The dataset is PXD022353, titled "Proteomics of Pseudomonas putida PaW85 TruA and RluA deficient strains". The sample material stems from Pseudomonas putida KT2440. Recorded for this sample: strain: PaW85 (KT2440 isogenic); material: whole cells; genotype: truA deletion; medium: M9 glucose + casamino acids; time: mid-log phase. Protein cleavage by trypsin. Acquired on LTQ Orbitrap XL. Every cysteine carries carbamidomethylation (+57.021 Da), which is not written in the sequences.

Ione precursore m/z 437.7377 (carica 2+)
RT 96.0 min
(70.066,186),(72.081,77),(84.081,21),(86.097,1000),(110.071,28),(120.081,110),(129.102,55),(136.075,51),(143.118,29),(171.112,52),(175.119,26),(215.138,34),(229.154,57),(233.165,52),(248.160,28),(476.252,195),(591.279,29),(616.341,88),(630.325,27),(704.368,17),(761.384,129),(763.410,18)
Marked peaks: y2 (248.160) | y4 (476.252) | y5 (591.279) | y6 (704.368) | y7 (761.384) | b2 (171.112) | y1-H2O (129.102) | a2 (143.118) | imm(P) (70.066) | imm(K-NH3) (84.081) | imm(L/I) (86.097)
ID: LGIDPMTK
Confidence: confident
Theoretical neutral mass: 873.4630 Da; Intensity explained: 75%; From protein: Nicotinate phosphoribosyltransferase (pncB, Q88DF7); Residues: 305-312; Protein's organism: Pseudomonas putida; Stretches of unproven order: P5-M6, T7-K8